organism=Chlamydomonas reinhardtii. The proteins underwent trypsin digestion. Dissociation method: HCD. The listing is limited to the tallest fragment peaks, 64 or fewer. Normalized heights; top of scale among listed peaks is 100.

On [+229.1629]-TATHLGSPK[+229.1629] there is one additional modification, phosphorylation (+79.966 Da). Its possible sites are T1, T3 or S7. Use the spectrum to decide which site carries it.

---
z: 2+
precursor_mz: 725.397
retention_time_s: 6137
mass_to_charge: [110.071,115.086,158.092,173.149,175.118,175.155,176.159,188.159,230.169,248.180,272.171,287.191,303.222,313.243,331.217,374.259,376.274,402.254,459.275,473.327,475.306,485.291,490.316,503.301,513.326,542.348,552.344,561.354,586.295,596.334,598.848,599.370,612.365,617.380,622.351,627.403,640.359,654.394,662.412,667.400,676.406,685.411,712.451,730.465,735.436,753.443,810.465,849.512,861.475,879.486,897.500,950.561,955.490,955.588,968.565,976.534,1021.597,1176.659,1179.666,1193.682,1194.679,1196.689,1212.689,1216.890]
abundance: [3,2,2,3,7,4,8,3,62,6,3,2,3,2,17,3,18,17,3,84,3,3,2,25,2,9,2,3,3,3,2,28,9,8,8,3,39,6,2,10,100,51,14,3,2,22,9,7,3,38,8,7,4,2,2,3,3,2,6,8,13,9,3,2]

The evidence from b(3) at 503.301, b(4) at 640.359 and b(5) at 753.443 fits S7 and not T3. Supporting ion data: b(3) at 503.301, b(4) at 640.359 and b(5) at 753.443. Fit: S7, not T1. The site is S7, that is, [+229.1629]-TATHLGS[+79.9663]PK[+229.1629].

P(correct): 99%
Explained peaks:
ion	m/z
immonium H	110.071
tag ion	230.169
a(1)	303.222
b(1)	331.217
a(2)	374.259
y(1)	376.274
b(2)	402.254
y(2)	473.327
a(3)	475.306
b(3)-H2O	485.291
b(3)	503.301
y(3)-H3PO4	542.348
y(4)-H3PO4	599.370
a(4)	612.365
b(4)-H2O	622.351
b(4)	640.359
precursor-H3PO4++	676.406
y(5)-H3PO4	712.451
b(5)-H2O	735.436
b(5)	753.443
b(6)	810.465
y(6)-H3PO4	849.512
b(7)-H3PO4	879.486
y(7)-H3PO4	950.561
b(8)-H3PO4	976.534
y(8)-H3PO4	1021.597